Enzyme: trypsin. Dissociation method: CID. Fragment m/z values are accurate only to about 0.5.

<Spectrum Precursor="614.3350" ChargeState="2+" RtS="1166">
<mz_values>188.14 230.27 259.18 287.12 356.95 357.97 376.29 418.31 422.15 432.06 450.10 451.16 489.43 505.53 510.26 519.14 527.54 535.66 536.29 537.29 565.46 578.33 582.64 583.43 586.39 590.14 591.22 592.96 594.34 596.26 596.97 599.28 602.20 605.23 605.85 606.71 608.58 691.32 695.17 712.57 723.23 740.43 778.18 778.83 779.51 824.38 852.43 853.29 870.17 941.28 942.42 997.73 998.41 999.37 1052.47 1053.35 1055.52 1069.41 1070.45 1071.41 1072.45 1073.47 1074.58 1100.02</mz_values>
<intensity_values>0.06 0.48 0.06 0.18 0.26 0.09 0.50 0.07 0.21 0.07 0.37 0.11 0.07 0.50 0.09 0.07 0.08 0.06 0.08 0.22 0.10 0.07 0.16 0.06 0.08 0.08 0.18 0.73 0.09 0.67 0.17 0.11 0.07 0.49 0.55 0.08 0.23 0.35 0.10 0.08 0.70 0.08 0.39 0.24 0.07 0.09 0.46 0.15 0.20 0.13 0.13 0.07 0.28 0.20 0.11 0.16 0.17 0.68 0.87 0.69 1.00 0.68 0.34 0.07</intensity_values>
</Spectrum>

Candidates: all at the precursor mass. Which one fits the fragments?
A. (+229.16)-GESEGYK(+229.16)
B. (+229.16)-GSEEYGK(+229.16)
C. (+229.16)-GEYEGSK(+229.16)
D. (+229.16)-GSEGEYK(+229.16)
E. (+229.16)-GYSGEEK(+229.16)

Answer: E ((+229.16)-GYSGEEK(+229.16)). The counts of b and y ions that match are 5 for A, 5 for B, 4 for C, 4 for D and 11 for E.

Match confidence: confident, 98%
Ion assignments:
376.29 → y1
505.53 → y2
691.32 → y4
778.18 → y5
941.28 → y6
287.12 → b1
450.10 → b2
537.29 → b3
594.34 → b4
723.23 → b5
852.43 → b6
432.06 → b2-H2O
519.14 → b3-H2O
259.18 → a1
422.15 → a2
824.38 → a6
605.23 → precursor-H2O^2
451.16 → b2 13C
853.29 → b6 13C